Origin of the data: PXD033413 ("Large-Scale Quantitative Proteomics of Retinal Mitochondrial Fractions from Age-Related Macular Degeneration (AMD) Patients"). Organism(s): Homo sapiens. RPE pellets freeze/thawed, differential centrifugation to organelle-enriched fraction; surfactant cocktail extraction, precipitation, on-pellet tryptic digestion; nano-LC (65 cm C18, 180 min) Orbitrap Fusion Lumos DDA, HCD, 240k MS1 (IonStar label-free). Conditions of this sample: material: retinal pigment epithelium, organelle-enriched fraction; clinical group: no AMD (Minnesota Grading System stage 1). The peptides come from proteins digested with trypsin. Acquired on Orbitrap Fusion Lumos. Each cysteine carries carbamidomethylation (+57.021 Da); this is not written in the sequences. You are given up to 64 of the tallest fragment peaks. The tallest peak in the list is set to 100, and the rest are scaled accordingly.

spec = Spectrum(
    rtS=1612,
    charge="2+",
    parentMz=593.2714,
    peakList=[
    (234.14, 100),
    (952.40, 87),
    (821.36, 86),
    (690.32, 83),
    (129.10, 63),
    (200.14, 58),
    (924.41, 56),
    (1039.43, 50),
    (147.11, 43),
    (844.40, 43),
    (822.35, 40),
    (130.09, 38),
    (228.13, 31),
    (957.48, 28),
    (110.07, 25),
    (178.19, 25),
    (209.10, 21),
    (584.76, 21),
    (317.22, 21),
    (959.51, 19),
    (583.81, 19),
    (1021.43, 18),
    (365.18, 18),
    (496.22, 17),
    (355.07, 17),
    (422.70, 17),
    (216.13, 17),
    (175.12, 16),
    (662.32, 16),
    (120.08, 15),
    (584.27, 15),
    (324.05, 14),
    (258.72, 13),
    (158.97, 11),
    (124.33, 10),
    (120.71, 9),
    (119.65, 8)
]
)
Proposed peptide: RFEQEMMSK (0.99)
Formula: C49H80N14O16S2; Monoisotopic mass: 1184.5318 Da; Intensity explained: 61%; Bond coverage: 4 of 8; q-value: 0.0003; Measured neutral mass: 1184.528 Da; Order not fixed by the main ion series: R1-E5
Peak identities: 120.08 = imm F | 129.10 = y_1-H2O | 130.09 = y_1-NH3 | 147.11 = y_1 | 216.13 = y_2-H2O | 234.14 = y_2 | 365.18 = y_3 | 496.22 = y_4 | 584.76 = precursor-NH3++ | 662.32 = a_5 | 690.32 = b_5 | 821.36 = b_6 | 924.41 = a_7 | 952.40 = b_7 | 1021.43 = b_8-H2O | 1039.43 = b_8